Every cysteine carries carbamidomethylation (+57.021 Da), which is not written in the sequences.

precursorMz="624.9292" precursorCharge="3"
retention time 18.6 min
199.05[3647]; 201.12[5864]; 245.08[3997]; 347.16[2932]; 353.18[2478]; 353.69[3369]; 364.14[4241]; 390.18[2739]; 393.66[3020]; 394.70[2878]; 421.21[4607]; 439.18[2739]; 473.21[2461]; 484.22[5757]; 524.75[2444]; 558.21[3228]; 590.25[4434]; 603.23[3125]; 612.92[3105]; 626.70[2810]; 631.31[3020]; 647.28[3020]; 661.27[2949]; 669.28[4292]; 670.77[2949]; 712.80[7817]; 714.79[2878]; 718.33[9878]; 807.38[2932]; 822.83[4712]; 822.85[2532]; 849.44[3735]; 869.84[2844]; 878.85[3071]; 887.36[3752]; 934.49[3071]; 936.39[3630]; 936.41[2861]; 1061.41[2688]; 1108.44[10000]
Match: VEGYSGTAGDSMAYHN(+0.98)GR
Est. probability: 0.90
Not ruled out: none close
PTMs: deamidation on N16
Elemental formula: C77H113N23O30S
Precursor error: -4.6 ppm
Species: Homo sapiens
Observed mass: 1871.766 Da
Fragment annotation: 347.16: y3, 484.22: y4, 647.28: y5, 718.33: y6, 936.39: y8, 1108.44: y10, 590.25: y11++, 669.28: y13++, 712.80: y14++, 822.83: y16++, 887.36: y17++, 878.85: y17-NH3++, 201.12: a2

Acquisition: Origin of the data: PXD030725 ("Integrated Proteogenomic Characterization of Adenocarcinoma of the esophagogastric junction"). Sample organism: Homo sapiens. Sample details: material: esophagogastric junction tissue. Proteolysis: trypsin. Instrument: autoflex.